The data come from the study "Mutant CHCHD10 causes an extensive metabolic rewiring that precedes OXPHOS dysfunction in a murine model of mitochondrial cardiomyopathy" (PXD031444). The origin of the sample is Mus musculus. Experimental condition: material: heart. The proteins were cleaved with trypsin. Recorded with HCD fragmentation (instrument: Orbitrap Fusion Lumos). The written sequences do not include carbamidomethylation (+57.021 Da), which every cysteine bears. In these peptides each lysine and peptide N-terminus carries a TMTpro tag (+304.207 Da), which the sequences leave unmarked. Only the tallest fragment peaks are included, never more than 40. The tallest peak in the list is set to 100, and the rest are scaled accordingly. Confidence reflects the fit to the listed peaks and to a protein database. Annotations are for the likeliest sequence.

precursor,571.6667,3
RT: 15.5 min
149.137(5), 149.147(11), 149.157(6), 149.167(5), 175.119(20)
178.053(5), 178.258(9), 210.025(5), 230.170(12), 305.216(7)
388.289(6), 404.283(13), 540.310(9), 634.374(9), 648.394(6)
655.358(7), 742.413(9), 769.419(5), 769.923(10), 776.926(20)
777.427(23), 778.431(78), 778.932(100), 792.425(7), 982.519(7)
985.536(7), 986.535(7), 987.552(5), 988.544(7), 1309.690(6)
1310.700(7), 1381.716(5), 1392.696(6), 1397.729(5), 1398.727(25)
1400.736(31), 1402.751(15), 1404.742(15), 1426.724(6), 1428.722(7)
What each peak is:
m/z 175.12: y1
m/z 305.22: tag ion
m/z 404.28: b1
m/z 540.31: y6^2+
m/z 634.37: b3
m/z 648.39: b6^2+
m/z 655.36: y8^2+
First choice: VTETQKNER
Assignment confidence: 0.90
Other possibilities: none
Calculated mass: 1711.9714 Da
Bond coverage: 4 of 8
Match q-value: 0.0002
From protein: Radixin (Rdx, P26043)
Protein positions: 515-523
Taxon: Mus musculus
Precursor neutral mass: 1711.978 Da
Order not shown by the fragments: T2-E3, T4-K6, N7-E8